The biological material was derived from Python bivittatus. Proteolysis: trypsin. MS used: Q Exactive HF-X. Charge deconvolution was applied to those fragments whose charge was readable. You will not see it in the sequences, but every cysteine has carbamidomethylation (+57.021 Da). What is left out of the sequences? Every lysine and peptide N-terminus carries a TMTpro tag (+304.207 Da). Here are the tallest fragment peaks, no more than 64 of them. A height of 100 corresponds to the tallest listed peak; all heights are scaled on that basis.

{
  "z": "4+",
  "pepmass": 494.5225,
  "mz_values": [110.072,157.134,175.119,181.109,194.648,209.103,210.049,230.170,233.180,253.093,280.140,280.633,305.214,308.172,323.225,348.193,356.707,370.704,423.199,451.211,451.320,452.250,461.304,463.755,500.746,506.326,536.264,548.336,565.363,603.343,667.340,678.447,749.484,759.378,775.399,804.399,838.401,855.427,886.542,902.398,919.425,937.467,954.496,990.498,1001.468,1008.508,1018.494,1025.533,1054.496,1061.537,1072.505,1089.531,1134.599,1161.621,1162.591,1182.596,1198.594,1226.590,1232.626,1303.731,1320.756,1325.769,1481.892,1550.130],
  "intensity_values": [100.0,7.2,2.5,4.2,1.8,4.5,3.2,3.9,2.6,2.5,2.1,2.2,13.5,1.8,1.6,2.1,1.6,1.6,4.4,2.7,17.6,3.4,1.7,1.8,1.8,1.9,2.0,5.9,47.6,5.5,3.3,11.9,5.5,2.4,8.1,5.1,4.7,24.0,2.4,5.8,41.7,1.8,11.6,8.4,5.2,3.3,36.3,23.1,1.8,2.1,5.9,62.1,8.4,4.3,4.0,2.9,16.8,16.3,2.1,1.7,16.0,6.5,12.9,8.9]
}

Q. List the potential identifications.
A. M[Oxidation]TNHDVAHAINK
Probability correct: 99%

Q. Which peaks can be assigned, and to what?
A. 451.320 is y(1) | 565.363 is y(2) | 678.447 is y(3) | 749.484 is y(4) | 886.542 is y(5) | 452.250 is b(1) | 667.340 is b(3) | 804.399 is b(4) | 919.425 is b(5) | 1018.494 is b(6) | 1089.531 is b(7) | 1226.590 is b(8) | 548.336 is y(2)-NH3 | 603.343 is b(3)-CH4SO | 855.427 is b(5)-CH4SO | 902.398 is b(5)-NH3 | 451.211 is b(5)-H2O^2 | 954.496 is b(6)-CH4SO | 1001.468 is b(6)-NH3 | 500.746 is b(6)-H2O^2 | 1025.533 is b(7)-CH4SO | 1072.505 is b(7)-NH3 | 536.264 is b(7)-H2O^2 | 1162.591 is b(8)-CH4SO | 990.498 is a(6) | 1061.537 is a(7) | 1198.594 is a(8) | 181.109 is AH-CO internal | 209.103 is AH internal | 253.093 is HD internal | 280.140 is AHA internal | 308.172 is VAH internal | 423.199 is HDVA internal | 110.072 is immonium H | 305.214 is cleaved tag

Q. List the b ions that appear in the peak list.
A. b1, b3, b4, b5, b6, b7 and b8.